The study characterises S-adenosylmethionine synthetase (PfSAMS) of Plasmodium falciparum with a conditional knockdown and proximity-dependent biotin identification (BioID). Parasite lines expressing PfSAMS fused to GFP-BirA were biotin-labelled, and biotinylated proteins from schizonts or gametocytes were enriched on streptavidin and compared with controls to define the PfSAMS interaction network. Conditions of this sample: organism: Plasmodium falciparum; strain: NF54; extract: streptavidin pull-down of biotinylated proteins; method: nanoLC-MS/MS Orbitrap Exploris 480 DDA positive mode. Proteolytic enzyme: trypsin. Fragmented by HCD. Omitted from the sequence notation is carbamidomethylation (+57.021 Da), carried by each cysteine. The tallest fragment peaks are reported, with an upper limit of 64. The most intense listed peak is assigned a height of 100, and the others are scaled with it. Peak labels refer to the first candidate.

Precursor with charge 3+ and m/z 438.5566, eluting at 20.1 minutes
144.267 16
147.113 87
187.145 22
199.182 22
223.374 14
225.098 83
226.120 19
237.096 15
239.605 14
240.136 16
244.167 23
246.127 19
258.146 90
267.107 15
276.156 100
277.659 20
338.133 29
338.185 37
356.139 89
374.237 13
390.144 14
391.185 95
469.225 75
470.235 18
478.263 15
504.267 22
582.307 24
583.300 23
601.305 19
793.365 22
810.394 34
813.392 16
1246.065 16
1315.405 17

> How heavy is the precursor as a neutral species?
Multiplying (m/z − 1.00728) by 3 gives a neutral mass of 1312.648 Da.

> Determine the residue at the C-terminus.
Lysine (K)

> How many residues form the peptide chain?
11 amino acid residues.

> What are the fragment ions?
147.113 y1, 276.156 y2, 391.185 y3, 504.267 y4, 356.139 b3, 469.225 b4, 582.307 b5, 810.394 b7, 258.146 y2-H2O, 583.300 y10-NH3^2+, 793.365 b7-NH3, 225.098 int(SH), 338.185 int(SHI)

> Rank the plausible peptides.
MSHIINNIDEK
Assignment confidence: 0.99